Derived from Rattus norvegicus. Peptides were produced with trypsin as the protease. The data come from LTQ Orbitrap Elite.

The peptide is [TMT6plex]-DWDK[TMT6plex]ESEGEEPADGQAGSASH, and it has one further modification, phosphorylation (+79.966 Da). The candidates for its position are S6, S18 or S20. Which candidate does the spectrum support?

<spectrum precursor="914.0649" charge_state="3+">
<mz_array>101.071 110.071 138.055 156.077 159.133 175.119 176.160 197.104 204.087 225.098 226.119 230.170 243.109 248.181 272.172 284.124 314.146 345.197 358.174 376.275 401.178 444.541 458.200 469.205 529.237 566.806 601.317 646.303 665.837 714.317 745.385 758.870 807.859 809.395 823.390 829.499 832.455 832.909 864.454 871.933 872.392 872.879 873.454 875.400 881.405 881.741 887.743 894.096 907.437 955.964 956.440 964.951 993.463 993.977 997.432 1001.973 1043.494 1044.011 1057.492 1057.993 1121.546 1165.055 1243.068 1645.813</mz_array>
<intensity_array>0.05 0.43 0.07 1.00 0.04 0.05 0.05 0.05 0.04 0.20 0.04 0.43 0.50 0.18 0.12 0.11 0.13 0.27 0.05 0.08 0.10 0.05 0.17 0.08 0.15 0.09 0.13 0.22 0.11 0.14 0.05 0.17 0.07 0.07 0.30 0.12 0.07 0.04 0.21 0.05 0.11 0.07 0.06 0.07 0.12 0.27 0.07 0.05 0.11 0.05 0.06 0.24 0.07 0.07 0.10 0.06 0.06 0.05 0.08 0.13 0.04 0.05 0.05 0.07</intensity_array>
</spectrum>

The modified site is S6, giving [TMT6plex]-DWDK[TMT6plex]ES[Phospho]EGEEPADGQAGSASH. Compatible with y5 at 458.200, y6 at 529.237 and y8 at 714.317: S6. Not compatible: S18. A fit to y2 at 243.109, y5 at 458.200 and y6 at 529.237 is obtained with S6 and not with S20.

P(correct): 0.99
Explained peaks: 156.077 y1 | 243.109 y2 | 230.170 tag ion | 110.071 imm H | 823.390 b10-H3PO4^2 | 881.741 p-H3PO4^3 iso1 | 345.197 b1 | 964.951 b13-H3PO4^2 | 646.303 b3 | 225.098 y2-H2O | 758.870 b9-H3PO4^2 | 458.200 y5 | 529.237 y6 | 714.317 y8 | 601.317 b6-H3PO4^2 | 1057.993 b15-H3PO4^2 iso1 | 314.146 y3 | 881.405 p-H3PO4^3 | 284.124 internal PAD | 665.837 b7-H3PO4^2 | 907.437 b12-H3PO4^2 | 997.432 y11 | 401.178 y4 | 566.806 b5^2 | 469.205 internal PADGQ | 1057.492 b15-H3PO4^2 | 993.463 b14-H3PO4^2 | 807.859 b9^2 | 101.071 imm Q